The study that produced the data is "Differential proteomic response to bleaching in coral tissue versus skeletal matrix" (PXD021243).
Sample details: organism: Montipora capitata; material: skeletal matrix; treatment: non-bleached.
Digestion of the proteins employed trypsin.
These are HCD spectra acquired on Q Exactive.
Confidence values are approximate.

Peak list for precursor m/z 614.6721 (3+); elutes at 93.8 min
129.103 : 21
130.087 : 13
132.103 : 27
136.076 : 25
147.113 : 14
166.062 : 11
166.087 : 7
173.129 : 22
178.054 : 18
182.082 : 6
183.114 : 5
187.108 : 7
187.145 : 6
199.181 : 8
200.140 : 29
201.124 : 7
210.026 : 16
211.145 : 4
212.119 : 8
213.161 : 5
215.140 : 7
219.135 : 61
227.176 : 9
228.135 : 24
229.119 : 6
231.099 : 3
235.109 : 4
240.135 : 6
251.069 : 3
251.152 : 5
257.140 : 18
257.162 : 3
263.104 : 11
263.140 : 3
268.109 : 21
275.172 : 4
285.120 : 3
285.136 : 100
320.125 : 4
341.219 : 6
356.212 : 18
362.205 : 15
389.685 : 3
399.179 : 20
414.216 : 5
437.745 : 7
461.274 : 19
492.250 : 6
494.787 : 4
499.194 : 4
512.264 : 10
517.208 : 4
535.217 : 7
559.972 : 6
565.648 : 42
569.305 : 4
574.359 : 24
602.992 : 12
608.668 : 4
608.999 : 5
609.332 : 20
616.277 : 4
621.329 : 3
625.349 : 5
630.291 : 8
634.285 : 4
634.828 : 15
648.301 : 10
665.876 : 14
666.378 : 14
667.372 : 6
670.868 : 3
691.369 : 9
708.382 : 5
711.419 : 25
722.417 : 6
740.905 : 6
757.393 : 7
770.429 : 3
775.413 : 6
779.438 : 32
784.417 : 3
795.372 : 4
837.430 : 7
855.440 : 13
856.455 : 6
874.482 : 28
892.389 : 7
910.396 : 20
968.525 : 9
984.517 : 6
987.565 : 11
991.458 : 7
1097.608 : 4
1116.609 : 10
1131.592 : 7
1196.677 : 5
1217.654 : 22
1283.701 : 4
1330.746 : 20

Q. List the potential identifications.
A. FHNILTEIYHIVSQK
P(correct): 99%

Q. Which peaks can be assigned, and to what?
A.
m/z 285.136: b2
m/z 565.648: y14 3+
m/z 779.438: y13 2+
m/z 200.140: internal-NI-CO
m/z 874.482: y7
m/z 136.076: imm Y
m/z 711.419: y6
m/z 574.359: y5
m/z 228.135: internal-NI
m/z 1217.654: y10
m/z 129.103: y1-H2O
m/z 609.332: y10 2+
m/z 399.179: b3
m/z 1330.746: y11
m/z 461.274: y4
m/z 356.212: y6 2+
m/z 257.140: a2
m/z 634.828: b10 2+
m/z 362.205: y3
m/z 147.113: y1
m/z 666.378: y11 2+ 13C
m/z 665.876: y11 2+
m/z 130.087: y1-NH3
m/z 855.440: b7
m/z 987.565: y8
m/z 512.264: b4
m/z 1116.609: y9
m/z 691.369: b11 2+
m/z 968.525: b8
m/z 227.176: internal-IL
m/z 199.181: internal-IL-CO
m/z 1131.592: b9
m/z 187.108: internal-VS
m/z 437.745: y7 2+
m/z 215.140: internal-LT
m/z 837.430: b7-H2O
m/z 341.219: internal-NIL
m/z 722.417: y12 2+
m/z 775.413: b13-H2O 2+
m/z 740.905: b12 2+
m/z 187.145: internal-LT-CO
m/z 708.382: b6-H2O
m/z 213.161: internal-IV
m/z 608.999: precursor-NH3 3+
m/z 414.216: internal-IYH
m/z 251.152: internal-HI
m/z 625.349: b5
m/z 275.172: y2
m/z 608.668: precursor-H2O 3+
m/z 784.417: b13 2+
m/z 257.162: y2-H2O
m/z 770.429: y13-H2O 2+
m/z 231.099: internal-TE